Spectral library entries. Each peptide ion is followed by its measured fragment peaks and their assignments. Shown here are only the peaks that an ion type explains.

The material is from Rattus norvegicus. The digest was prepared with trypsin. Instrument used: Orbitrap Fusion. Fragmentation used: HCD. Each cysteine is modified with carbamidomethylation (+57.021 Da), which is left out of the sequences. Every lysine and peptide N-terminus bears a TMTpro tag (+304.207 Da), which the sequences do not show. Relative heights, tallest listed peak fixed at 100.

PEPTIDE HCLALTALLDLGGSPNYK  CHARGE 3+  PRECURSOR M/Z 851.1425
301.6555	13	b2++
305.2143	40	whole tag
358.1974	25	b3++
393.7160	62	b4++
442.2730	25	b1
450.2578	15	b5++
451.3195	63	y1
491.7766	100	b6-H2O++
500.7819	20	b6++
527.2958	40	b7-H2O++
536.3004	16	b7++
614.3832	18	y2
825.4782	25	y4
Match probability: 0.99

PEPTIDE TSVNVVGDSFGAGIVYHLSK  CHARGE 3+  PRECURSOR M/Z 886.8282
120.0808	20	F immonium
136.0756	11	Y immonium
223.1552	11	internal-HL-CO
251.1501	14	internal-HL
273.1344	8	internal-YH-CO
301.1294	18	internal-YH
305.2142	20	whole tag
394.7509	18	y4++
400.1978	12	internal-VYH
406.2621	20	b1
451.3197	41	y1
476.2834	7	y5++
493.2939	16	b2
538.3517	100	y2
592.3622	30	b3
651.4357	72	y3
706.4051	71	b4
777.4780	8	a5
788.4946	40	y4
805.4733	66	b5
904.5417	44	b6
951.5575	26	y5
961.5623	7	b7
1050.6265	12	y6
1076.5902	20	b8
1163.6215	10	b9
Match probability: 0.99

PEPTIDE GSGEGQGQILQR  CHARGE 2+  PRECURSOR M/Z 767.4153
175.1189	100	y1
286.1508	19	y2-NH3
305.2142	40	whole tag
362.2356	20	b1
416.2613	23	y3
449.2677	21	b2
635.3313	49	b4
820.4110	20	b6
899.5045	59	y8
1005.4901	51	b8
1213.6555	31	b10-H2O
Match probability: 0.99

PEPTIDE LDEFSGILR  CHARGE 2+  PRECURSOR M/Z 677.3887
120.0808	19	F immonium
158.0923	14	y1-NH3
175.1188	98	y1
271.1763	27	y2-NH3
288.2028	13	y2
305.2141	28	whole tag
390.3035	12	a1
418.2982	22	b1
458.3081	11	y4
533.3250	38	b2
545.3403	13	y5
662.3673	36	b3
668.3825	11	parent-H2O++
692.4084	39	y6
809.4366	10	b4
821.4507	100	y7
896.4675	9	b5
936.4781	25	y8
953.4890	54	b6
1066.5724	19	b7
Match probability: 0.99